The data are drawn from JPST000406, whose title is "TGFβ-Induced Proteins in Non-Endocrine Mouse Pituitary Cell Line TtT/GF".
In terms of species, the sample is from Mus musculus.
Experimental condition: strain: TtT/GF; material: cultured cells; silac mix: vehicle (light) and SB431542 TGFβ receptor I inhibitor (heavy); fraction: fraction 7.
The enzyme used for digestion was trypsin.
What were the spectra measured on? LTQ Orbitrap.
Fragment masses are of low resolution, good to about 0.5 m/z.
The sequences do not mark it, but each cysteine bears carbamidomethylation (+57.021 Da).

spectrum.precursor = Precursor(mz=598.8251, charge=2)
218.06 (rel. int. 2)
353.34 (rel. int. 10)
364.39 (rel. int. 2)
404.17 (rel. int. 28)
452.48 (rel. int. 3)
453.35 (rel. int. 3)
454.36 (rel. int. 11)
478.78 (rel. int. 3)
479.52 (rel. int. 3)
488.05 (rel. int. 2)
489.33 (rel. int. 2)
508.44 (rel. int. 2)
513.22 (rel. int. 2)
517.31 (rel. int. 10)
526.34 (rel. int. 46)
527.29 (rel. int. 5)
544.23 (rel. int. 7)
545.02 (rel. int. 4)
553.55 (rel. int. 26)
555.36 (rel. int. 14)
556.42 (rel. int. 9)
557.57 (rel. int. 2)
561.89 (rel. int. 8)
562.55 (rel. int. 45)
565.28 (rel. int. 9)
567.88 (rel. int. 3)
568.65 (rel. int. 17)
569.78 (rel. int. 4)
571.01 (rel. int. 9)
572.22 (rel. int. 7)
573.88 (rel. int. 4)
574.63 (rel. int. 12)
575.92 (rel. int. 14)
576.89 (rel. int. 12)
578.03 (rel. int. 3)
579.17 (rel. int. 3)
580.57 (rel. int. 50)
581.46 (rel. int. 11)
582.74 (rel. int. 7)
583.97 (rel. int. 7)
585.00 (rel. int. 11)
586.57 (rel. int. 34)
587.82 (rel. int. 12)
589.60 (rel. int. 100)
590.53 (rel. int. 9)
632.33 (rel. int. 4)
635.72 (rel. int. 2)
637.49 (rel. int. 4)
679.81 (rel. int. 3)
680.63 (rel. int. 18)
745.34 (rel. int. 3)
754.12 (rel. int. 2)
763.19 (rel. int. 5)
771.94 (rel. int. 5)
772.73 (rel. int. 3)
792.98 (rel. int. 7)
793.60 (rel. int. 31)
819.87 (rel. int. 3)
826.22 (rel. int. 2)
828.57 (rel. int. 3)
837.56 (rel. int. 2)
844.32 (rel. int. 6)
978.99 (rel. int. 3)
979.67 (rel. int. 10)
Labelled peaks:
- precursor-H2O²⁺, 589.60
- y7, 793.60
- b3, 404.17
- y6, 680.63
- y3, 353.34
- b4, 517.31
- y8, 979.67
- b5, 632.33
- y4, 452.48
- b6, 745.34
- b2, 218.06
- a4, 489.33
Likeliest peptide: CGWLDLVSLK(+6.02) - 99%
Calculated monoisotopic mass: 1195.6367 Da
Precursor mass error: -0.8 ppm
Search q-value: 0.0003
Organism: Mus musculus
Measured neutral mass: 1195.636 Da
Stretches of unproven order: C1-G2, S8-K10